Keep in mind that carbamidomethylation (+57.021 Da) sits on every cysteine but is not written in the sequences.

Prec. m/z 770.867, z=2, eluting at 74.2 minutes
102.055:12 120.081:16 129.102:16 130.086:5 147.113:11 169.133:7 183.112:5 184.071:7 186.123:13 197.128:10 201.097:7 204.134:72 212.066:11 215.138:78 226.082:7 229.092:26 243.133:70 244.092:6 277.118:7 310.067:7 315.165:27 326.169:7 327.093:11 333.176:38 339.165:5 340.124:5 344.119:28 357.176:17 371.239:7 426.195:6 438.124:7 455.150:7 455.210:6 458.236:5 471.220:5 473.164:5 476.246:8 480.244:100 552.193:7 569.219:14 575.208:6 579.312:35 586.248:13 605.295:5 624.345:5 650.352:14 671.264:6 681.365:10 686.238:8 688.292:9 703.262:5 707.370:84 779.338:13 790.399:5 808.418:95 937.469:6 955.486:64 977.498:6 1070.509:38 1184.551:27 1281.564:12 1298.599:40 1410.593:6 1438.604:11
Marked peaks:
147.113: y1 +K
204.134: y2 +G
333.176: y3 +E
480.244: y4 +F
579.312: y5 +V
650.352: y6 +A
707.370: y7 +G
808.418: y8 +T
955.486: y9 +F
1070.509: y10 +D
1184.551: y11 +N
1298.599: y12 +N
243.133: b2 +LE
357.176: b3 +N
471.220: b4 +N
586.248: b5 +D
129.102: y1-18
130.086: y1-17
186.123: y2-18
315.165: y3-18
937.469: y9-18
1281.564: y12-17
339.165: b3-18
569.219: b5-17
215.138: a2
201.097: int NN-28
226.082: int EN-18
229.092: int NN
244.092: int EN
277.118: int FE
344.119: int NND
473.164: int ENND
102.055: imm. E
120.081: imm. F
Call: LENNDFTGAVFEGK
Confidence: near certain, 99%
PTMs: none
Molecular formula: C68H101N17O24
Share of listed intensity explained: 82%
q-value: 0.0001
Measured neutral mass: 1539.719 Da
Stretches of unproven order: L1-E2

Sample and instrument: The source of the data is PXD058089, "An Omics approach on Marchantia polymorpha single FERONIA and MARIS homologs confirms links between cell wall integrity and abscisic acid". The sample is from Marchantia polymorpha. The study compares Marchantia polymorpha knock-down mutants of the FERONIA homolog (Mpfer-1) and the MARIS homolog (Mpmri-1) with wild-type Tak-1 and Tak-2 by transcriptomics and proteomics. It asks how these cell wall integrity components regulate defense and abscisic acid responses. Recorded for this sample: run type: fraction series; material: thallus with rhizoids; pooled conditions: Tak-1, Tak-2, Mpfer-1, Mpmri-1; extract: strong cation exchange fractionation; fraction: SCX fraction 6. Enzymatic digestion was performed using trypsin. Peptides were fragmented with HCD and the spectra were recorded on Q Exactive Plus.